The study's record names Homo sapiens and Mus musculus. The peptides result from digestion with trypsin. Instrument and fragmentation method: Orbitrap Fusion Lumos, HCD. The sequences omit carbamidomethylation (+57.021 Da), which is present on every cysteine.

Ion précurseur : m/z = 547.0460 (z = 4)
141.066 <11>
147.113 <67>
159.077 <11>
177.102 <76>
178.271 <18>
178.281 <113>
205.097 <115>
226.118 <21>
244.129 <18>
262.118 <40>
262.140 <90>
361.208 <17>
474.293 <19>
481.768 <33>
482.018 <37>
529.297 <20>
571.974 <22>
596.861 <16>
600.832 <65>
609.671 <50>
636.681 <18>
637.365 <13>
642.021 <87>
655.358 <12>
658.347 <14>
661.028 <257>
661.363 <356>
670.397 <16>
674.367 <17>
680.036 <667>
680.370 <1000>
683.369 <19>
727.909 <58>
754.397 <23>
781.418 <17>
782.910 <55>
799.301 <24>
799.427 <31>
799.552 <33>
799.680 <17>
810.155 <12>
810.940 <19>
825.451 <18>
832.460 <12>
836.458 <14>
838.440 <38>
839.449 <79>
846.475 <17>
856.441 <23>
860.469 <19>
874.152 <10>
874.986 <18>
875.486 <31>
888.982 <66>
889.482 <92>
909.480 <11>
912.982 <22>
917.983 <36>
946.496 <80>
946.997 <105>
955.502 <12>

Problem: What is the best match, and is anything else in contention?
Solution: FGGPLERLDAIARDAELVDK
Conf.: very high, 99%

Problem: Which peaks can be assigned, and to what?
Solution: y19 3+ isotope 680.370, y19 3+ 680.036, y18 3+ isotope 661.363, y18 3+ 661.028, b2 205.097, y2 262.140, a2 177.102, y1 147.113, y11 2+ 600.832, b15-H2O 2+ 782.910, y16 3+ 609.671, b3 262.118, y17 4+ isotope 482.018, y17 4+ 481.768, b16 2+ 856.441, b17 2+ 912.982, y15 3+ 571.974, y4 474.293, y2-H2O 244.129, y6 674.367, y3 361.208, y12 2+ 658.347